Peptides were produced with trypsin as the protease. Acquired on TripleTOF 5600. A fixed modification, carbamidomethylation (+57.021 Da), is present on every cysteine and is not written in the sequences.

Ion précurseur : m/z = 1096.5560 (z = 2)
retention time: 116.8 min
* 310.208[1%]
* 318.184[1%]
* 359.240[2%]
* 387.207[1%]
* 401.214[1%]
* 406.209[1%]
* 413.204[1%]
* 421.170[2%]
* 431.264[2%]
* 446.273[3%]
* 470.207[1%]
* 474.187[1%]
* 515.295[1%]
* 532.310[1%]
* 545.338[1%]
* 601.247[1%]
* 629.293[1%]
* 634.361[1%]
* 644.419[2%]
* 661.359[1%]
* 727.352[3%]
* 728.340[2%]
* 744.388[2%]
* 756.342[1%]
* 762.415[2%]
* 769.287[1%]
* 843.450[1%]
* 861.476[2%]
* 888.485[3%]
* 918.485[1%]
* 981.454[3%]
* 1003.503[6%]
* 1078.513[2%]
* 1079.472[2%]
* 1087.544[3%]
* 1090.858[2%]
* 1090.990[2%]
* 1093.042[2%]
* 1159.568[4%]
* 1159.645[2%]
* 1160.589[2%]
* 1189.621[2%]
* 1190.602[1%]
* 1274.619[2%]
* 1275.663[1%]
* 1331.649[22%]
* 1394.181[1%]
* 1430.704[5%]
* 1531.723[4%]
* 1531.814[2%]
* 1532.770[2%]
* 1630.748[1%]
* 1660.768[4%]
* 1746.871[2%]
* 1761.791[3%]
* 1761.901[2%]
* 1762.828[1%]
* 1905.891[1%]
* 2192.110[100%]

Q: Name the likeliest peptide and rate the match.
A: FGIITETVGDGVDEDVVSAIR [secure]

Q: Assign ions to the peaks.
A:
359.240: y(3)
446.273: y(4)
545.338: y(5)
644.419: y(6)
888.485: y(8)
1003.503: y(9)
1274.619: y(12)
1331.649: y(13)
1430.704: y(14)
318.184: b(3)
431.264: b(4)
532.310: b(5)
661.359: b(6)
762.415: b(7)
861.476: b(8)
918.485: b(9)
1189.621: b(12)
1746.871: b(17)
629.293: y(12)-NH3++
744.388: b(7)-H2O
843.450: b(8)-H2O
1087.544: prec-H2O++
2192.110: prec

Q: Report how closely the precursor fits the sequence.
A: Taking 1096.5577 as the calculated m/z, the error equals -1.5 ppm.

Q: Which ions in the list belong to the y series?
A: y3, y4, y5, y6, y8, y9, y12, y13 and y14.

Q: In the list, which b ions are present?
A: b3, b4, b5, b6, b7, b8, b9, b12 and b17.